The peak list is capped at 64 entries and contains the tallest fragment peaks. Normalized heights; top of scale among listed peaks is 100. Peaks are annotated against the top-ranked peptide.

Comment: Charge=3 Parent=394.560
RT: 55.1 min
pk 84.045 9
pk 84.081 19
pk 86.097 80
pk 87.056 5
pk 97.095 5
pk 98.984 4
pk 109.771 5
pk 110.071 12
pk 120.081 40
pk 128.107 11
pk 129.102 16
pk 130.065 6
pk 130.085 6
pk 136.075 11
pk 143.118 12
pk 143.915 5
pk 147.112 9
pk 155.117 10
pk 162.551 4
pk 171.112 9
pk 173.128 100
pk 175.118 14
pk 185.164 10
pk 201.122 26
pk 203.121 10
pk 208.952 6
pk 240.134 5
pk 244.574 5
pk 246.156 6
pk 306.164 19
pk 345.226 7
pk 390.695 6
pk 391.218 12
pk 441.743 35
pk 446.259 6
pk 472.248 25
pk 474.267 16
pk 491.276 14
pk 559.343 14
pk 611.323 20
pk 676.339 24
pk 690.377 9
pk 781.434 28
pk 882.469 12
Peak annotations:
y(1) +R: 175.118
y(3) +GL: 345.226
y(4) +E: 474.267
y(5) +H: 611.323
y(5)(2+): 306.164
y(7) +GL: 781.434
y(7)(2+): 391.218
y(8) +T: 882.469
y(8)(2+): 441.743
y(9)(2+) +V: 491.276
b(2) +SI: 201.122
a(2): 173.128
int GL-CO: 143.118
int GL: 171.112
imm(E-H2O): 84.045
imm(L/I): 86.097
imm(H): 110.071
Call: SIVTGLHEGLR, 99%
PTMs: none
Elemental formula: C51H88N16O16
Monoisotopic mass: 1180.6564 Da
Source protein: Transcription-repair-coupling factor (mfd, A0ABN3ZH94)
Protein positions: 16-26
Observed mass: 1180.658 Da
Stretches of unproven order: S1-I2, G5-L6, G9-L10

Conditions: Organism of origin: Bacillus atrophaeus ATCC 9372. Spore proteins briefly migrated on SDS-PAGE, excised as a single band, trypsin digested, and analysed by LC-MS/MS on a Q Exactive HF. Sample details: strain: ATCC 9372; material: spores; extract: SDS-PAGE single band, trypsin digest. Digestion protease: trypsin. Instrument = Q Exactive HF.